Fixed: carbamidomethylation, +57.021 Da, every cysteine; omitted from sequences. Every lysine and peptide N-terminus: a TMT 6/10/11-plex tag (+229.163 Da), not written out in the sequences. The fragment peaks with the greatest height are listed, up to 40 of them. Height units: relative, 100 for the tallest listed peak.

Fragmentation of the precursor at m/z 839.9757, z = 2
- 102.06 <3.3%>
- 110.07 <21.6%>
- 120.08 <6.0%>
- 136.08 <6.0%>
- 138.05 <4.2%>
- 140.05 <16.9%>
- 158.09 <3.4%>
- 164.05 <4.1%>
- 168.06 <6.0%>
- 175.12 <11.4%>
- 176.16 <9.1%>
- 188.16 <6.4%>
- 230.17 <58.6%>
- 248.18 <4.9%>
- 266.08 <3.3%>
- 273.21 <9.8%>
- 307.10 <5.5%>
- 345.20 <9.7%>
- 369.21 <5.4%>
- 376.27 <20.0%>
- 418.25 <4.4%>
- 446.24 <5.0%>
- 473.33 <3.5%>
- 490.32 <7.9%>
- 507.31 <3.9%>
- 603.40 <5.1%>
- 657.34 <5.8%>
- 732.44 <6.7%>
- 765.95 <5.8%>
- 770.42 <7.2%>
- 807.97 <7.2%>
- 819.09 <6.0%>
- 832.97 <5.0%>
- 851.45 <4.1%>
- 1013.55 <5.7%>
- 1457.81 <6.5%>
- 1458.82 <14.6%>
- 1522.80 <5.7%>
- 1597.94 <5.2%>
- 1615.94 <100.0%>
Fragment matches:
376.27 y1 +K
490.32 y2 +N
603.40 y3 +L
732.44 y4 +E
345.20 b1 +D
446.24 b2 +T
657.34 b4-64
770.42 b5-64
418.25 a2
807.97 parent-64^2
102.06 E immonium
230.17 cleaved tag
Ranking: {"DTM[+15.9949]QLIELNK": "highly likely, 90%"}
PTMs: oxidation on M3; Calculated monoisotopic mass: 1677.9377 Da; Intensity explained: 33%; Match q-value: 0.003; Protein match: Uncharacterized protein (NEMVEDRAFT_v1g241700, A7RZ48); Location: 262-271; Protein's organism: Nematostella vectensis; Neutral mass: 1677.937 Da; Stretches of unproven order: M3-I6

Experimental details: The specimen is from Nematostella vectensis. Recorded for this sample: material: decellularized mesoglea (extracellular matrix). Proteolysis: trypsin. Instrument used: Q Exactive.